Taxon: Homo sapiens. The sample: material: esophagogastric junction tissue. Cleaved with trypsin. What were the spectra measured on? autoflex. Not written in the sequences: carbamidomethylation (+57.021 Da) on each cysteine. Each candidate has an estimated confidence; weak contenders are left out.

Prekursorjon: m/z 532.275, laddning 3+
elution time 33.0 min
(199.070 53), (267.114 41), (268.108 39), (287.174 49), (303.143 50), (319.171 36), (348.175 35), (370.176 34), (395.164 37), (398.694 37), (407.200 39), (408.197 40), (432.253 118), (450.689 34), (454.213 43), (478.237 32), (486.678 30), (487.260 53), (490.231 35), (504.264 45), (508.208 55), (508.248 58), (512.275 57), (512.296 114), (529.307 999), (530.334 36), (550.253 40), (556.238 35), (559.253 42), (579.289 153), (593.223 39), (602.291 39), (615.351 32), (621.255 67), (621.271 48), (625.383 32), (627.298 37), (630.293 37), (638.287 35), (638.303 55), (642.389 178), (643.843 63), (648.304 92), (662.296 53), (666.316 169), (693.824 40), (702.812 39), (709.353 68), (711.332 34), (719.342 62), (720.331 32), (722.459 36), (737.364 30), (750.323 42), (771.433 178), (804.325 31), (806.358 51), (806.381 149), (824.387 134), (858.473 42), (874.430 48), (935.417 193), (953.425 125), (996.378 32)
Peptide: EHQLASASELPLGSR
Match confidence: 99%
PTMs: none; Calculated mass: 1593.8111 Da; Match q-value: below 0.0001; Protein: Protein ZNRD2 (ZNRD2, O60232); Neutral mass: 1593.803 Da; Residues whose order the peaks leave open: E1-Q3, G13-R15
Fragment matches:
y3: 319.171
y4: 432.253
y5: 529.307
y6: 642.389
y7: 771.433
y8: 858.473
b3: 395.164
b4: 508.248
b5: 579.289
b6: 666.316
b7: 737.364
b8: 824.387
b9: 953.425
y5-NH3: 512.275
b4-H2O: 490.231
b6-H2O: 648.304
b7-H2O: 719.342
b7-NH3: 720.331
b8-H2O: 806.381
b9-H2O: 935.417